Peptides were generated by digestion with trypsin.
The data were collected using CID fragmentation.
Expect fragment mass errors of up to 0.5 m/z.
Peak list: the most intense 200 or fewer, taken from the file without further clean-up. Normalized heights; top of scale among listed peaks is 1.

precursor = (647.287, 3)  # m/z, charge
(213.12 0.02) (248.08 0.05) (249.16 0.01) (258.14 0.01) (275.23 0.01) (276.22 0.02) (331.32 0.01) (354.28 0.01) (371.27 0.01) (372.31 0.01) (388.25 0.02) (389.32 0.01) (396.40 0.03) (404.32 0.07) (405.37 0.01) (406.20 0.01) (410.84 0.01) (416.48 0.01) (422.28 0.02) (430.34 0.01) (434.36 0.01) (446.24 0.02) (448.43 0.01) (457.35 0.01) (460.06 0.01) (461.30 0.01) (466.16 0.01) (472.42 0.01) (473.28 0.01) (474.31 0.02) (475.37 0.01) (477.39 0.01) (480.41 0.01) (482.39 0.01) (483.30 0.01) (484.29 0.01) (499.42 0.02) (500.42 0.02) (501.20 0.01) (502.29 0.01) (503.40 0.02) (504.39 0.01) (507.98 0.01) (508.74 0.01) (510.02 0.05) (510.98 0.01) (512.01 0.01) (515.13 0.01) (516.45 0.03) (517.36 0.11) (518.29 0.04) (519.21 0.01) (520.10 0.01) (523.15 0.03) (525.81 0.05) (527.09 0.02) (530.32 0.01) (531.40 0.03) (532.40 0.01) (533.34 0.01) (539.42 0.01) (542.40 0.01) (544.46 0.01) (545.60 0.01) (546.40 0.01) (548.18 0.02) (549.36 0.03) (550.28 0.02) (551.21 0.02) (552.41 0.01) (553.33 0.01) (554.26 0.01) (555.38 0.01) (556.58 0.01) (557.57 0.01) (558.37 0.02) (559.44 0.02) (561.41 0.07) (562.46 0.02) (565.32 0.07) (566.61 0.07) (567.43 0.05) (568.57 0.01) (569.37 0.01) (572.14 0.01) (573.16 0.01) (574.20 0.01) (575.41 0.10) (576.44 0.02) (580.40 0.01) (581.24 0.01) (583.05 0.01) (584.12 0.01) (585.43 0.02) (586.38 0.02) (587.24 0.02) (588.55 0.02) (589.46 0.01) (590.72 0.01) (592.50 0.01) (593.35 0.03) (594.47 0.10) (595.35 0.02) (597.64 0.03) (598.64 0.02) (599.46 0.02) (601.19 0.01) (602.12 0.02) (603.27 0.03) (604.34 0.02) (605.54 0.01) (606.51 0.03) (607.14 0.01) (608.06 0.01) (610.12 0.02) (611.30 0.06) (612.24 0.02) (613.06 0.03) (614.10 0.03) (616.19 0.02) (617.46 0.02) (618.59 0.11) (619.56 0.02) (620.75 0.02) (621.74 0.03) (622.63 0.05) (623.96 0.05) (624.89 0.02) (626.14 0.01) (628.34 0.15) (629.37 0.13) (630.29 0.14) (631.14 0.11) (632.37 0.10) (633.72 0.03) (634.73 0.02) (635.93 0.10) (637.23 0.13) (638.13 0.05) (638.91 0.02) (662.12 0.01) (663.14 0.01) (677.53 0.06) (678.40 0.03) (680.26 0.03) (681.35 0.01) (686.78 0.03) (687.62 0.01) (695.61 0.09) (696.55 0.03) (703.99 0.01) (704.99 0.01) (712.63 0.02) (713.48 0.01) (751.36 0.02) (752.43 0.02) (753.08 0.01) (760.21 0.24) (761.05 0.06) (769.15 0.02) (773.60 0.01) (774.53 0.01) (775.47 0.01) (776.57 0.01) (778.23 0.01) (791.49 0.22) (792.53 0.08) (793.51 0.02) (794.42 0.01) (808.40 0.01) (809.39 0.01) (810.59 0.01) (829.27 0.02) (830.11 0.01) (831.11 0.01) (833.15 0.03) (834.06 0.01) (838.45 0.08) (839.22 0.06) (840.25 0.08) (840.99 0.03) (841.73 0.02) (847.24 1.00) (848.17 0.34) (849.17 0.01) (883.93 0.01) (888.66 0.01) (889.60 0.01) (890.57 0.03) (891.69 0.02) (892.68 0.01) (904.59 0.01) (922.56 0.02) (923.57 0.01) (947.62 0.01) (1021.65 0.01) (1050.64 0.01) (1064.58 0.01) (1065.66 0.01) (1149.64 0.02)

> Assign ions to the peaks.
mz,ion
404.32,y3 +QTR
517.36,y4 +L
677.53,y5 +C(cam)
791.49,y6 +N
890.57,y7 +V
510.02,y8 2+ +K
695.61,y11 2+ +EQN
847.24,y13 2+ +C(pam)E
618.59,y14 3+ +C(cam)
248.08,b2 +SC(cam)
551.21,b4 +C(pam)E
680.26,b5 +E
575.41,b9 2+
760.21,y12 2+ or b12-H2O 2+
405.37,y3 M+1
518.29,y4 M+1
678.40,y5 M+1
681.35,b5 M+1
792.53,y6 M+1
891.69,y7 M+1

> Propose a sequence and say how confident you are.
#1 SC(cam)C(pam)EEQNKVNC(cam)LQTR, very likely, 90%

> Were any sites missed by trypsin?
Count: 1. Location: after K8.

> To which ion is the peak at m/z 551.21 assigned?
Ion: b4. m/z: 551.21. Corresponds to the first 4 residues (SCCE), charge 1+.

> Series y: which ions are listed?
y3, y4, y5, y6, y7, y8, y11, y13 and y14.